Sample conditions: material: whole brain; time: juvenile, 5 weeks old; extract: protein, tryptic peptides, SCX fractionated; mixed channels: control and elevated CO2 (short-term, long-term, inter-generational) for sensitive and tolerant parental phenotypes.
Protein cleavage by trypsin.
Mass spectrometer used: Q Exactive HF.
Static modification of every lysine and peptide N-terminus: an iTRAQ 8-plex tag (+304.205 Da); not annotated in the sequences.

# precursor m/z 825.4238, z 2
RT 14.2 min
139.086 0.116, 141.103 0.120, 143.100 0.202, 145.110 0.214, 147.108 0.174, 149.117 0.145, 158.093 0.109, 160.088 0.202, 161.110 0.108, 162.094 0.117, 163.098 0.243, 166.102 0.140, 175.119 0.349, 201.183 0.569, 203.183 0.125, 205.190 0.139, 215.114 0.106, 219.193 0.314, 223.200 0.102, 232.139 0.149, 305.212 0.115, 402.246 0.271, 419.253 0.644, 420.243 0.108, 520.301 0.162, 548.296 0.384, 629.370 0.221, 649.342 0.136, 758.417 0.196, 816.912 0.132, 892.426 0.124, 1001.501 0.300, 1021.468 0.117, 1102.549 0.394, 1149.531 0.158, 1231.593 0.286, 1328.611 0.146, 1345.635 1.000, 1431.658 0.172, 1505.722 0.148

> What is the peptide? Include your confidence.
NETGGEEQVGLGR (99%)

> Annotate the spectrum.
175.119 is y(1) +R, 232.139 is y(2) +G, 402.246 is y(4) +GL, 629.370 is y(6) +QV, 758.417 is y(7) +E, 1001.501 is y(10) +GGE, 1102.549 is y(11) +T, 1231.593 is y(12) +E, 419.253 is b(1) +N, 548.296 is b(2) +E, 649.342 is b(3) +T, 892.426 is b(6) +GGE, 1021.468 is b(7) +E, 1149.531 is b(8) +Q, 158.093 is y(1)-17, 215.114 is y(2)-17, 520.301 is a(2), 816.912 is parent-17(2+), 305.212 is whole tag

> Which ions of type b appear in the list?
b1, b2, b3, b6, b7 and b8.

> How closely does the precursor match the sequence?
m/z calculated: 825.4234. Resulting error: +0.4 ppm.